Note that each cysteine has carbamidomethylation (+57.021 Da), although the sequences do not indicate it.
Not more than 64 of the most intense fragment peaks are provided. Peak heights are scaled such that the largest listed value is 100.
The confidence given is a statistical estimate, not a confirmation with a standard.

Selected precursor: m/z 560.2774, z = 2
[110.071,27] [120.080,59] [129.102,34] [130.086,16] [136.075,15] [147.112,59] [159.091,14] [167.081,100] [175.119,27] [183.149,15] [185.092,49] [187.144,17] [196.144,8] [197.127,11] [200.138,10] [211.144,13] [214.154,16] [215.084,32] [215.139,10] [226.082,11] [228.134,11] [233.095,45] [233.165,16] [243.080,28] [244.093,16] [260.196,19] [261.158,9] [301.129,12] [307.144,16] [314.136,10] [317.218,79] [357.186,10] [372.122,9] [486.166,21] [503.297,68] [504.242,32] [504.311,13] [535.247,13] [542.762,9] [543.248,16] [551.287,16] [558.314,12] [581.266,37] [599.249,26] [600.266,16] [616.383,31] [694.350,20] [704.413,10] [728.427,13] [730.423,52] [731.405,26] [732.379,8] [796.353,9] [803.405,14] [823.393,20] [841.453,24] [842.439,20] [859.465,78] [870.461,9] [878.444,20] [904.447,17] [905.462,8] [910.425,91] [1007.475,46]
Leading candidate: EMENLWGIK
Confidence in the match: 99%
Runners-up: n/a
Modifications: none | Formula: C50H78N12O15S | Monoisotopic mass: 1118.5430 Da | Intensity explained: 38% | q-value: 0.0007 | From protein: Intermembrane lipid transfer protein VPS13C (VPS13C, Q709C8) | Precursor neutral mass: 1118.540 Da | Residues whose order the peaks leave open: E1-M2
Peak assignments: 317.22: y3 | 859.47: y7 | 503.30: y4 | 147.11: y1 | 730.42: y6 | 233.10: a2 | 129.10: y1-H2O | 616.38: y5 | 243.08: b2-H2O | 599.25: b5-H2O | 841.45: y7-H2O | 486.17: b4-H2O | 842.44: y7-NH3 | 260.20: y2 | 130.09: y1-NH3 | 159.09: imm W | 372.12: b3-H2O

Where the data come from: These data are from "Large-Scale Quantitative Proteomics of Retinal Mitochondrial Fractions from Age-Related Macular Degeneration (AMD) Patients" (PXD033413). Source organism: Homo sapiens. Recorded for this sample: material: retinal pigment epithelium, organelle-enriched fraction; clinical group: early AMD (Minnesota Grading System stage 2). Protein digestion was performed with trypsin. What were the spectra measured on? Orbitrap Fusion Lumos.